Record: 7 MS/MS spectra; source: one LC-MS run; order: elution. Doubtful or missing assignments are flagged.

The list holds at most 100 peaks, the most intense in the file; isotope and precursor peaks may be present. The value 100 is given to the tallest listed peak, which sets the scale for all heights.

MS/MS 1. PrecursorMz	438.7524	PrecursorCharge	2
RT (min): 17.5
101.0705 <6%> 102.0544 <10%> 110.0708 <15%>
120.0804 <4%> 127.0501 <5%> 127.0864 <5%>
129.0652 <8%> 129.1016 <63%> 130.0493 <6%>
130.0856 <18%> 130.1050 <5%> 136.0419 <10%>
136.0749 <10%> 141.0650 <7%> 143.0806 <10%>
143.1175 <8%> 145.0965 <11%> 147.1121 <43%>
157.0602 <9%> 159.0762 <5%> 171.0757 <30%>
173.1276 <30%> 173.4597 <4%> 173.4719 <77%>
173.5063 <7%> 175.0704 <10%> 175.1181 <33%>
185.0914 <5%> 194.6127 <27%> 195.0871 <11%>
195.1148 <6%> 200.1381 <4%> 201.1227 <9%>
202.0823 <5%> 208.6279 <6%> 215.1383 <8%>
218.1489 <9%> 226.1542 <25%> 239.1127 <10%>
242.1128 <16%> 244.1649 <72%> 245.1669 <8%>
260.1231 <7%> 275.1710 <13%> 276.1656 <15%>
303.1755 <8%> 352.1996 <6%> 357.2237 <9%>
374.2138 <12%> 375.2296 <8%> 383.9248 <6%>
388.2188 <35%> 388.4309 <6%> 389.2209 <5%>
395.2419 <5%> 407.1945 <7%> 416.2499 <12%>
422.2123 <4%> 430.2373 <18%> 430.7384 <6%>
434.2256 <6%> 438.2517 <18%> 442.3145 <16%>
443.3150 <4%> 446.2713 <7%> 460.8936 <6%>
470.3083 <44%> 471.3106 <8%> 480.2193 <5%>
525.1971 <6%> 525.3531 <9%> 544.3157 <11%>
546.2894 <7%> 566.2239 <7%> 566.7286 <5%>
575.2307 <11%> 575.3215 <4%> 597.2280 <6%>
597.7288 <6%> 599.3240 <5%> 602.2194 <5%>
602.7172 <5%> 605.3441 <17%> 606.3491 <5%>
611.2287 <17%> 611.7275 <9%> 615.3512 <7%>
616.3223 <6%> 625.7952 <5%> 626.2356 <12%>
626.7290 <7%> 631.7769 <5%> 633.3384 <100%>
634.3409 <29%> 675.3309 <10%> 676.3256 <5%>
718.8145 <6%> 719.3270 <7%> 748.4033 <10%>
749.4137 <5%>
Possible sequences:
  RVTIM[Dioxidation]PK - good
Elemental formula: C37H69N11O11S | Monoisotopic mass: 875.4899 Da | Bonds covered: 4 of 6
Fragment matches: 129.1016 y(1)-H2O+, 130.0856 y(1)-NH3+, 130.1050 y(1)-H2O+ 13C, 147.1121 y(1)+, 226.1542 y(2)-H2O+, 244.1649 y(2)+, 245.1669 y(2)+ 13C, 357.2237 b(3)+, 407.1945 y(3)+, 430.2373 p-NH3++, 430.7384 p-NH3++ 13C, 442.3145 a(4)+, 443.3150 a(4)+ 13C, 470.3083 b(4)+, 471.3106 b(4)+ 13C, 605.3441 a(5)+, 606.3491 a(5)+ 13C, 633.3384 b(5)+, 634.3409 b(5)+ 13C

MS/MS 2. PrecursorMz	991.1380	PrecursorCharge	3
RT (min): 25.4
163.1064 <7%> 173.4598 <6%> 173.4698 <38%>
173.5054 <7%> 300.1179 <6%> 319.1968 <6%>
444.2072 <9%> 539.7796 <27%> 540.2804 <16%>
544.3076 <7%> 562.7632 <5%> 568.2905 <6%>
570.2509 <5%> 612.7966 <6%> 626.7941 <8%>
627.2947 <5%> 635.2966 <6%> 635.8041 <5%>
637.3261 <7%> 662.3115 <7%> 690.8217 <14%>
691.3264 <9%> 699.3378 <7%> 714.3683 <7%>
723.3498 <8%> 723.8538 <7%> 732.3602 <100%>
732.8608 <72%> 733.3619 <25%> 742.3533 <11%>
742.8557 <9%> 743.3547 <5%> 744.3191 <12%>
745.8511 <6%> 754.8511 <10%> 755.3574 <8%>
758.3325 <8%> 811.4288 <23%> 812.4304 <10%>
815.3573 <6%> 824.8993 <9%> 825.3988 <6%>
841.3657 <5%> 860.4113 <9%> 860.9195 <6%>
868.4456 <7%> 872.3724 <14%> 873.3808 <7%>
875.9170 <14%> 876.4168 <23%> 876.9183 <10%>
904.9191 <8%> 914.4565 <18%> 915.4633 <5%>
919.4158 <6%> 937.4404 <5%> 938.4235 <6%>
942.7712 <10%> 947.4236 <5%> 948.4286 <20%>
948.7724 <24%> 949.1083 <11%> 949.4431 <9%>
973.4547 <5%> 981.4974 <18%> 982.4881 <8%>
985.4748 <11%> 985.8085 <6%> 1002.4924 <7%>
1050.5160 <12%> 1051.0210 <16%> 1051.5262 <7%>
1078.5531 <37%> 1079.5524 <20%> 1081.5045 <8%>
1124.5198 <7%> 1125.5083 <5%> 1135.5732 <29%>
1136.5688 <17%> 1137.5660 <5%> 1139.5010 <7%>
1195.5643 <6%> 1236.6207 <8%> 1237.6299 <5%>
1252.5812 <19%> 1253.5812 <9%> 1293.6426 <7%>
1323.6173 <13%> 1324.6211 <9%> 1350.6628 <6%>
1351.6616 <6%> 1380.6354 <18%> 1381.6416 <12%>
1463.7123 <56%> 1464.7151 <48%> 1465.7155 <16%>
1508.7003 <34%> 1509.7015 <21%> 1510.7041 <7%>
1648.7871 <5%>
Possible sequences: none found

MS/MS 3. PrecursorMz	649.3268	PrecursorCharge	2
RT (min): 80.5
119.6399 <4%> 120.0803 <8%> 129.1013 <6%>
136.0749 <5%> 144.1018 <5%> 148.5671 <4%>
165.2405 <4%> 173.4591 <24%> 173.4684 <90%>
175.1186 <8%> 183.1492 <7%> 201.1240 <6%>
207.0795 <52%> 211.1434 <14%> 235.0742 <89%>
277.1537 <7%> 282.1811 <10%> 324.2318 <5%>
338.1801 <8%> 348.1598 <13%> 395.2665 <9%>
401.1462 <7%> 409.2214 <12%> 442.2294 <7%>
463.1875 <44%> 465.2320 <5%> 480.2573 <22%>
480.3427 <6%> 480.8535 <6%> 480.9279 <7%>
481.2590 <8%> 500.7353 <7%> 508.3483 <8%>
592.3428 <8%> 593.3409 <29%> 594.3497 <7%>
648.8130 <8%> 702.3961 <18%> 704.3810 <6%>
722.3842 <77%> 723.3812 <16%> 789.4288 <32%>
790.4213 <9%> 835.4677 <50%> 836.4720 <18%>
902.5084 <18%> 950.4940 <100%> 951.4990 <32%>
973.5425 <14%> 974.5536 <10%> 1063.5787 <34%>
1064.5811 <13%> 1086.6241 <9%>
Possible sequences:
  M[Dioxidation]ALDIEIAAYR - good
Elemental formula: C56H92N14O19S | Monoisotopic mass: 1296.6384 Da | Bonds covered: 9 of 10
Fragment matches: 136.0749 immonium Y, 175.1186 y(1)+, 207.0795 a(2)+, 235.0742 b(2)+, 338.1801 y(2)+, 348.1598 b(3)+, 409.2214 y(3)+, 463.1875 b(4)+, 480.2573 y(4)+, 593.3409 y(5)+, 594.3497 y(5)+ 13C, 704.3810 y(6)-H2O+, 722.3842 y(6)+, 723.3812 y(6)+ 13C, 835.4677 y(7)+, 836.4720 y(7)+ 13C, 950.4940 y(8)+, 951.4990 y(8)+ 13C, 1063.5787 y(9)+, 1064.5811 y(9)+ 13C

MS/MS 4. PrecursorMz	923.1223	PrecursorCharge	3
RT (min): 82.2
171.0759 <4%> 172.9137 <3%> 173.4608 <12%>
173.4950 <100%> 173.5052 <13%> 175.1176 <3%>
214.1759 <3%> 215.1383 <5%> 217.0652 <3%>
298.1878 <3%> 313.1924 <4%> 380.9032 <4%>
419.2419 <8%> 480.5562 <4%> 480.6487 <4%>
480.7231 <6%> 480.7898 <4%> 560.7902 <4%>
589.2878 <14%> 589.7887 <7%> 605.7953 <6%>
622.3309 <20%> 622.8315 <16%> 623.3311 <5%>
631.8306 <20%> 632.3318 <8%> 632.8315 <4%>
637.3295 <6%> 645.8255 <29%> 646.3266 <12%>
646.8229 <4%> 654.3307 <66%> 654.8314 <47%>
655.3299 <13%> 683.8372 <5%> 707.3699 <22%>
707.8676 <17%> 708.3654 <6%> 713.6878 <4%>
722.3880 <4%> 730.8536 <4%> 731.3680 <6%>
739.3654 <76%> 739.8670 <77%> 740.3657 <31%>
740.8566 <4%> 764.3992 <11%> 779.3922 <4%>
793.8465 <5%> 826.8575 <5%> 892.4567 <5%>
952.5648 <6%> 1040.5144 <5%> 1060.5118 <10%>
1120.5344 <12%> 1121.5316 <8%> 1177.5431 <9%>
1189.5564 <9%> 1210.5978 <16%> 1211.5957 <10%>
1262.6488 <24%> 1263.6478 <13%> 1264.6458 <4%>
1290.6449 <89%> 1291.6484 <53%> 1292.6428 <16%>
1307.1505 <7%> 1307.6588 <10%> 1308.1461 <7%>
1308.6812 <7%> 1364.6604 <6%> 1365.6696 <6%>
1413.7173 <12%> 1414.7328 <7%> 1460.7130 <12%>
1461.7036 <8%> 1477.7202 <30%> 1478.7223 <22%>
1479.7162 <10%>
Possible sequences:
  GPP[Oxidation]GRP[Oxidation]GLP[Oxidation]GADGLP[Oxidation]GPP[Oxidation]GTM[Oxidation]LM[Oxidation]LPFR - speculative
  GP[Oxidation]P[Oxidation]GRPGLP[Oxidation]GADGLP[Oxidation]GPP[Oxidation]GTM[Oxidation]LM[Oxidation]LPFR - speculative
  GP[Oxidation]PGRP[Oxidation]GLP[Oxidation]GADGLP[Oxidation]GPP[Oxidation]GTM[Oxidation]LM[Oxidation]LPFR - speculative
The site of the modification is ambiguous.
Fragment matches under the best match: 171.0759 internal-P[Oxidation]G, 175.1176 y(1)+, 419.2419 y(3)+, 589.2878 b(13)++, 589.7887 b(13)++ 13C, 605.7953 y(10)++, 622.3309 y(11)-CH4SO++, 622.8315 y(11)-CH4SO++ 13C, 623.3311 y(11)-CH4SO++ 13C2, 645.8255 b(14)++, 646.3266 b(14)++ 13C, 646.8229 b(14)++ 13C2, 654.3307 y(11)++, 654.8314 y(11)++ 13C, 655.3299 y(11)++ 13C2, 730.8536 b(16)++, 739.3654 y(13)++, 739.8670 y(13)++ 13C, 740.3657 y(13)++ 13C2, 764.3992 b(8)+, 779.3922 b(17)++, 1040.5144 y(8)+, 1120.5344 b(12)+, 1121.5316 b(12)+ 13C, 1177.5431 b(13)+, 1210.5978 y(10)+, 1211.5957 y(10)+ 13C, 1262.6488 a(14)+, 1263.6478 a(14)+ 13C, 1264.6458 a(14)+ 13C2, 1290.6449 b(14)+, 1291.6484 b(14)+ 13C, 1292.6428 b(14)+ 13C2, 1307.1505 y(25)++, 1307.6588 y(25)++ 13C, 1364.6604 y(12)+, 1365.6696 y(12)+ 13C, 1413.7173 y(13)-CH4SO+, 1414.7328 y(13)-CH4SO+ 13C, 1460.7130 b(16)+, 1477.7202 y(13)+, 1478.7223 y(13)+ 13C, 1479.7162 y(13)+ 13C2

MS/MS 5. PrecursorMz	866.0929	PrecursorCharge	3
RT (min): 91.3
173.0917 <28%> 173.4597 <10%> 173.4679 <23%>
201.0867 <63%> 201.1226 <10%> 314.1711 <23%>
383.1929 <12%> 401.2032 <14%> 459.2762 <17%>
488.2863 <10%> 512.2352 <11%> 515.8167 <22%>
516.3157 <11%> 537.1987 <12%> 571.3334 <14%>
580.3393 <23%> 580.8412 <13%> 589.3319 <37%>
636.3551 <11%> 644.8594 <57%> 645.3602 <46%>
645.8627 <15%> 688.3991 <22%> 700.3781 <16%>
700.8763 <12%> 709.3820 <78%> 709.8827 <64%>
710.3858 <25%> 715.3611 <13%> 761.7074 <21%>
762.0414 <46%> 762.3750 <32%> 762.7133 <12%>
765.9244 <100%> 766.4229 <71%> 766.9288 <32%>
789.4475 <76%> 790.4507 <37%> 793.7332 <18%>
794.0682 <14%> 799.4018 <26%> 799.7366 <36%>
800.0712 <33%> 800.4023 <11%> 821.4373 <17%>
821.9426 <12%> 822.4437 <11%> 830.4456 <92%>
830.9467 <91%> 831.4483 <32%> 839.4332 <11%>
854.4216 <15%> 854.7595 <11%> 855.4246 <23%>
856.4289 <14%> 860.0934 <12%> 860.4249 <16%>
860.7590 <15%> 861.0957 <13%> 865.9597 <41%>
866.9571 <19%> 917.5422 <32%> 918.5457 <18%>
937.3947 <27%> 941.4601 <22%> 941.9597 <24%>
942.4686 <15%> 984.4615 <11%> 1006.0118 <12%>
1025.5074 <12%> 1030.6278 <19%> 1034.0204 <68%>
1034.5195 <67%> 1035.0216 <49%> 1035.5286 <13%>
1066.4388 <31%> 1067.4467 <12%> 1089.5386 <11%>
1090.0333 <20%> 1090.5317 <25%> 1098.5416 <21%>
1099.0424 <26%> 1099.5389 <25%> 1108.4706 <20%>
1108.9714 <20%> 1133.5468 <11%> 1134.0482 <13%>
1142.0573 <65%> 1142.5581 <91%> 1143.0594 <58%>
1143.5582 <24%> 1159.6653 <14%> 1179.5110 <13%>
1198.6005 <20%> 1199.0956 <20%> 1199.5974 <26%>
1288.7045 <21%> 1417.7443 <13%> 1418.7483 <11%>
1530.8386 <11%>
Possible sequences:
  AELSEGKC[Trioxidation]AELEEELKTVTNNLK - good
Elemental formula: C107H182N28O44S | Monoisotopic mass: 2595.2585 Da | Bonds covered: 16 of 22
Fragment matches: 173.0917 a(2)+, 201.0867 b(2)+, 201.1226 internal-LS, 314.1711 b(3)+, 383.1929 b(4)-H2O+, 401.2032 b(4)+, 459.2762 y(8)++, 488.2863 y(4)+, 512.2352 b(5)-H2O+, 515.8167 y(9)++, 516.3157 y(9)++ 13C, 571.3334 y(10)-H2O++, 580.3393 y(10)++, 580.8412 y(10)++ 13C, 589.3319 y(5)+, 644.8594 y(11)++, 645.3602 y(11)++ 13C, 645.8627 y(11)++ 13C2, 688.3991 y(6)+, 700.3781 y(12)-H2O++, 700.8763 y(12)-H2O++ 13C, 709.3820 y(12)++, 709.8827 y(12)++ 13C, 710.3858 y(12)++ 13C2, 715.3611 b(7)+, 761.7074 y(20)+++, 762.0414 y(20)+++ 13C, 762.3750 y(20)+++ 13C2, 762.7133 y(20)+++ 13C3, 765.9244 y(13)++, 766.4229 y(13)++ 13C, 766.9288 y(13)++ 13C2, 789.4475 y(7)+, 790.4507 y(7)+ 13C, 799.4018 y(21)+++, 799.7366 y(21)+++ 13C, 800.0712 y(21)+++ 13C2, 800.4023 y(21)+++ 13C3, 821.4373 y(14)-H2O++, 821.9426 y(14)-H2O++ 13C, 822.4437 y(14)-H2O++ 13C2, 830.4456 y(14)++, 830.9467 y(14)++ 13C, 831.4483 y(14)++ 13C2, 860.0934 p-H2O+++, 860.4249 p-H2O+++ 13C, 860.7590 p-H2O+++ 13C2, 861.0957 p-H2O+++ 13C3, 917.5422 y(8)+, 918.5457 y(8)+ 13C, 937.3947 b(9)+, 941.4601 y(16)++, 941.9597 y(16)++ 13C, 942.4686 y(16)++ 13C2, 1025.5074 y(18)-NH3++, 1030.6278 y(9)+, 1034.0204 y(18)++, 1034.5195 y(18)++ 13C, 1035.0216 y(18)++ 13C2, 1035.5286 y(18)++ 13C3, 1066.4388 b(10)+, 1067.4467 b(10)+ 13C, 1089.5386 y(19)-H2O++, 1090.0333 y(19)-NH3++, 1090.5317 y(19)-NH3++ 13C, 1098.5416 y(19)++, 1099.0424 y(19)++ 13C, 1099.5389 y(19)++ 13C2, 1133.5468 y(20)-NH3++, 1134.0482 y(20)-NH3++ 13C, 1142.0573 y(20)++, 1142.5581 y(20)++ 13C, 1143.0594 y(20)++ 13C2, 1143.5582 y(20)++ 13C3, 1159.6653 y(10)+, 1179.5110 b(11)+, 1198.6005 y(21)++, 1199.0956 y(21)++ 13C, 1199.5974 y(21)++ 13C2, 1288.7045 y(11)+, 1417.7443 y(12)+, 1418.7483 y(12)+ 13C, 1530.8386 y(13)+

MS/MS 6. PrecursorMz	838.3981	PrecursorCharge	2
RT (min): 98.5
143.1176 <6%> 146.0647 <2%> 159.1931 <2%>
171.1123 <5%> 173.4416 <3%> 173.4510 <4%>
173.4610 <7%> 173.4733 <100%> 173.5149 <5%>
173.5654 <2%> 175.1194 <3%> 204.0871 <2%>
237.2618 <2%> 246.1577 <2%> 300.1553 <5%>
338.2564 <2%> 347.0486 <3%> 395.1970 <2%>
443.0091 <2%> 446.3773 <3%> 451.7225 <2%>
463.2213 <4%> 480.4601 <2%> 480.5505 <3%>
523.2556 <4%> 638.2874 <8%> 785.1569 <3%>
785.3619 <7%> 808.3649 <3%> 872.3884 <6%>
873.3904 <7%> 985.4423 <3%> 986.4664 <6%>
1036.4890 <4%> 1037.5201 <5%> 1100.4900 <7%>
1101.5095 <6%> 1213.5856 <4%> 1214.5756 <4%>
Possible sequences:
  GLEYLDLSFN[Deamidated]QM[Oxidation]TK - good
Elemental formula: C74H114N16O26S | Monoisotopic mass: 1674.7811 Da | Bonds covered: 9 of 13
Fragment matches: 143.1176 a(2)+, 171.1123 b(2)+, 300.1553 b(3)+, 395.1970 y(3)+, 463.2213 b(4)+, 523.2556 y(4)+, 638.2874 y(5)+, 785.3619 y(6)+, 872.3884 y(7)+, 1100.4900 y(9)+, 1213.5856 y(10)+

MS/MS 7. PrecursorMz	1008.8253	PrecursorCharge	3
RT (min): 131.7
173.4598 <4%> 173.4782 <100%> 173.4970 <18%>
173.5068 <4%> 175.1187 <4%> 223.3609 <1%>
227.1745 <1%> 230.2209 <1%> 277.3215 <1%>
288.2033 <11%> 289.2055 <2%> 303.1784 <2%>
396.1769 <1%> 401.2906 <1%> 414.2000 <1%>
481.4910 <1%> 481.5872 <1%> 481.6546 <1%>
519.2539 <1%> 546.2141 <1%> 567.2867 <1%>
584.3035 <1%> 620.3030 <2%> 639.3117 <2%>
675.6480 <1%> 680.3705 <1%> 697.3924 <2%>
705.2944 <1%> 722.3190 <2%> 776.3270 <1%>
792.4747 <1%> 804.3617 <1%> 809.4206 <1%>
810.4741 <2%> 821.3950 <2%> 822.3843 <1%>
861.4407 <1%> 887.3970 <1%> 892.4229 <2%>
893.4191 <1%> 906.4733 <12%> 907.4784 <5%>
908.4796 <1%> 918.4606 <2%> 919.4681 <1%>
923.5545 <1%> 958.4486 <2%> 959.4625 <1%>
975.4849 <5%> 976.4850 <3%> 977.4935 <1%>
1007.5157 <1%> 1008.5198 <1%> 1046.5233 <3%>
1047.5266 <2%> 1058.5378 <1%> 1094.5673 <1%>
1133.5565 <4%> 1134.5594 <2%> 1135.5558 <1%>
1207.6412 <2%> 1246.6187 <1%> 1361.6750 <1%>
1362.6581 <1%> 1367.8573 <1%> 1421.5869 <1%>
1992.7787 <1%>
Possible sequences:
  YM[Dioxidation]NPAIVAPDAFDIIDLSAGGQLTTDQR - speculative
Fragment matches: 175.1187 y(1)+, 303.1784 y(2)+, 519.2539 y(4)+, 567.2867 y(11)++, 620.3030 y(5)+, 705.2944 b(6)-NH3+, 722.3190 b(6)+, 804.3617 b(7)-NH3+, 821.3950 b(7)+, 861.4407 y(7)+, 892.4229 b(8)+, 893.4191 b(8)+ 13C, 918.4606 y(8)+, 919.4681 y(8)+ 13C, 958.4486 y(9)-NH3+, 975.4849 y(9)+, 976.4850 y(9)+ 13C, 977.4935 y(9)+ 13C2, 1046.5233 y(10)+, 1047.5266 y(10)+ 13C, 1133.5565 y(11)+, 1134.5594 y(11)+ 13C, 1135.5558 y(11)+ 13C2, 1361.6750 y(13)+

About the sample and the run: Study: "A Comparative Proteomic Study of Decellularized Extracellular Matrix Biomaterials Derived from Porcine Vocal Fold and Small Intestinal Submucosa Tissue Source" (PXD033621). Species: Sus scrofa. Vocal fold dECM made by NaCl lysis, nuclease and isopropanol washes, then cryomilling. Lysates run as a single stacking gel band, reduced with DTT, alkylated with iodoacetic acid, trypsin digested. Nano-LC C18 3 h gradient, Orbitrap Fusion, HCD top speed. Experimental condition: material: small intestinal submucosa; treatment: decellularized (commercial). The proteins had been digested by trypsin. The experiment used Orbitrap Fusion as its mass spectrometer.